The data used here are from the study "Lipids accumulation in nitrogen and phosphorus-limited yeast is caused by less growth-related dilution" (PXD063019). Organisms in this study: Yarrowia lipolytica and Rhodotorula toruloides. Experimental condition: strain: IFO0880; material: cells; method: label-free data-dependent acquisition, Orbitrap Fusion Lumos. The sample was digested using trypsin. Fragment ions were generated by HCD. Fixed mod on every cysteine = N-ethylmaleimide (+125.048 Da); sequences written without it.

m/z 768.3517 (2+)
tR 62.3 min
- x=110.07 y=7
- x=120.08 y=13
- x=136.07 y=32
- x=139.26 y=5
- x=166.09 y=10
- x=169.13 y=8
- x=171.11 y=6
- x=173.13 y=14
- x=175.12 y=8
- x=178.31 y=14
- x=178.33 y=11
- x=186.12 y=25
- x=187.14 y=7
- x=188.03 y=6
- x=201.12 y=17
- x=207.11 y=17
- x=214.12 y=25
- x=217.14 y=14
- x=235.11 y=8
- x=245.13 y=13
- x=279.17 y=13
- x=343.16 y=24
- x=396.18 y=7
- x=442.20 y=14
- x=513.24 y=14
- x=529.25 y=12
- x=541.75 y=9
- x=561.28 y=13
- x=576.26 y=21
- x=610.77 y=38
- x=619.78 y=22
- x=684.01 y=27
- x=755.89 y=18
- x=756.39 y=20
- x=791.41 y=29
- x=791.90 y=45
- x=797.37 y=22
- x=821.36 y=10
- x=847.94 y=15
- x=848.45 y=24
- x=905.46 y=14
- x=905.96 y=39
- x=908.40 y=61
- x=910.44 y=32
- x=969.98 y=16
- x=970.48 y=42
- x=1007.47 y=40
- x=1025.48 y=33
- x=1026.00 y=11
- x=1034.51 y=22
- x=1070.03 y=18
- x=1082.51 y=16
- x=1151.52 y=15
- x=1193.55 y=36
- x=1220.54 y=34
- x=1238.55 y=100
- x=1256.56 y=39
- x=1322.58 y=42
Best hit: NVEWVSMETGPMR (very high, 99%)
PTMs: none
Elemental formula: C65H102N18O21S2
Explained intensity: 23%
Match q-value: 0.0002
Neutral mass: 1534.689 Da
Peak labels: y1 (175.12) | y5 (561.28) | y7 (821.36) | y8 (908.40) | y9 (1007.47) | y10 (1193.55) | y11 (1322.58) | b2 (214.12) | b3 (343.16) | b4 (529.25) | a2 (186.12)